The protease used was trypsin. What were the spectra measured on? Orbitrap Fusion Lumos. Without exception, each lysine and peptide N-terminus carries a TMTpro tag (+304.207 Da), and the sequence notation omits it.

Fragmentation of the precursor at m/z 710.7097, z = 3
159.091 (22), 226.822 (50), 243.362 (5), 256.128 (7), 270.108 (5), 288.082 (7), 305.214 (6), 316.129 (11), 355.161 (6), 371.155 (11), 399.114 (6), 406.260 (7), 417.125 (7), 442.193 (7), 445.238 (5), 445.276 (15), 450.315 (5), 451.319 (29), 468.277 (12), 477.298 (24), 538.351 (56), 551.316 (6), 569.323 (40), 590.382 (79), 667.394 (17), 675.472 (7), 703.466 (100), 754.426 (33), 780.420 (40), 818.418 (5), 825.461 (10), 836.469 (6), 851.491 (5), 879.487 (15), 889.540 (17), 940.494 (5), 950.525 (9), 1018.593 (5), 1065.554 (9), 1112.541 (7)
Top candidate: TAIIWEGDDASQ[+0.9840]SK
Certainty: very strong, 99%
Other contenders: none
Formula: C81[13C]14H150N18[15N]4O32; Precursor error: -3.0 ppm; Explained intensity: 63%; Bond coverage: 12 of 13; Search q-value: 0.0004; Observed mass: 2129.107 Da; Residues the ladder does not order: G7-D8
Assignments:
  451.319 y1 +K
  538.351 y2 +S
  667.394 y3 +Q[+0.9840]
  754.426 y4 +S
  825.461 y5 +A
  940.494 y6 +D
  1112.541 y8 +GD
  406.260 b1 +T
  477.298 b2 +A
  590.382 b3 +I
  703.466 b4 +I
  889.540 b5 +W
  1018.593 b6 +E
  818.418 y12-H2O++
  675.472 a4
  288.082 int GDD
  316.129 int WE
  417.125 int EGDD
  159.091 immonium W
  305.214 intact tag